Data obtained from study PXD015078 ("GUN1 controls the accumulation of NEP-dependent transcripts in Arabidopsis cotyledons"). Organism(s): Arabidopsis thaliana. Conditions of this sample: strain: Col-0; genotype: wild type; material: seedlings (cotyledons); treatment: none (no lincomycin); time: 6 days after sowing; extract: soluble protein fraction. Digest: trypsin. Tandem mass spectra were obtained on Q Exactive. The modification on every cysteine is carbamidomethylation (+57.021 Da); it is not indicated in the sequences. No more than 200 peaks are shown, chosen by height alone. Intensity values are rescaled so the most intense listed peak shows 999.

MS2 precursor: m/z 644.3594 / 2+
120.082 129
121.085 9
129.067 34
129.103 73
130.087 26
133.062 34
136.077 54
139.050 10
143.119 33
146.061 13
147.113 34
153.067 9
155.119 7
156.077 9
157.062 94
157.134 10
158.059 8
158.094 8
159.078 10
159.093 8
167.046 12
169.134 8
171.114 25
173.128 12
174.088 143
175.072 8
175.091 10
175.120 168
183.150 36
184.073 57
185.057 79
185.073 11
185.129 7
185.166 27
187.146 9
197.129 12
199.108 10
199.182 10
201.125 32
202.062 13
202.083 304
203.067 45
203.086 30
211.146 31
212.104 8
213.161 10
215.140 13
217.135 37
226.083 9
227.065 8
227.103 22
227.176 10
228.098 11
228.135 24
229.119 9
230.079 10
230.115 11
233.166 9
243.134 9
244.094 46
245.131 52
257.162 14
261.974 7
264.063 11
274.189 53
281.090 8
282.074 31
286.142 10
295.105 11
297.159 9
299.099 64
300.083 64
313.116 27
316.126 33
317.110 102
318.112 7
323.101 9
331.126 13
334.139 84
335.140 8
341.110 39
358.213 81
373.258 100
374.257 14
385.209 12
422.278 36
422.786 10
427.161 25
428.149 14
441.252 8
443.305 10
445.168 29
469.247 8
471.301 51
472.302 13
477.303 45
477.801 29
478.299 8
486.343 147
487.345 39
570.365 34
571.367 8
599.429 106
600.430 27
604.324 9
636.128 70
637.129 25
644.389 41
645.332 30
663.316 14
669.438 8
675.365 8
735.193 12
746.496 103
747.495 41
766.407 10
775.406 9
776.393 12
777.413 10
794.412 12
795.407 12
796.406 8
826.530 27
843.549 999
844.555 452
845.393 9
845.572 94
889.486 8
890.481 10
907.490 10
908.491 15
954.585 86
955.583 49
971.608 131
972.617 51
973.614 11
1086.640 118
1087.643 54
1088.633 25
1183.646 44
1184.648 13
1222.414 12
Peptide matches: {"NSDQPFLLVVR": 0.99}
Modifications: none | Chemical formula: C58H94N16O17 | Theoretical neutral mass: 1286.6983 Da | Error: +4.6 ppm | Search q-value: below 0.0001 | Measured neutral mass: 1286.704 Da
Identified fragments: imm. F = 120.082; imm. F M+1 = 121.085; y1-NH3 = 158.094; a2 = 174.088; SD-CO internal = 175.072; a2 M+1 = 175.091; y1 = 175.120; b2-H2O = 184.073; b2-NH3 = 185.057; LV-CO internal = 185.166; LL-CO internal = 199.182; b2 = 202.083; SD internal = 203.067; b2 M+1 = 203.086; LV internal = 213.161; PF-CO internal = 217.135; LL internal = 227.176; DQ internal = 244.094; PF internal = 245.131; y2-NH3 = 257.162; y2 = 274.189; b3-H2O = 299.099; b3-NH3 = 300.083; SDQ-H2O internal = 313.116; b3 = 317.110; b3 M+1 = 318.112; SDQ internal = 331.126; PFL internal = 358.213; y3 = 373.258; y7++ = 422.278; b4-H2O = 427.161; b4 = 445.168; PFLL internal = 471.301; PFLL internal M+1 = 472.302; y4 = 486.343; y4 M+1 = 487.345; PFLLV internal = 570.365; PFLLV internal M+1 = 571.367; y5 = 599.429; y5 M+1 = 600.430; PFLLVV internal = 669.438; y6 = 746.496; y6 M+1 = 747.495; y7-NH3 = 826.530; y7 = 843.549; y7 M+1 = 844.555; y8-NH3 = 954.585; y8-NH3 M+1 = 955.583; y8 = 971.608; y8 M+1 = 972.617; y8 M+2 = 973.614; y9 = 1086.640; y9 M+1 = 1087.643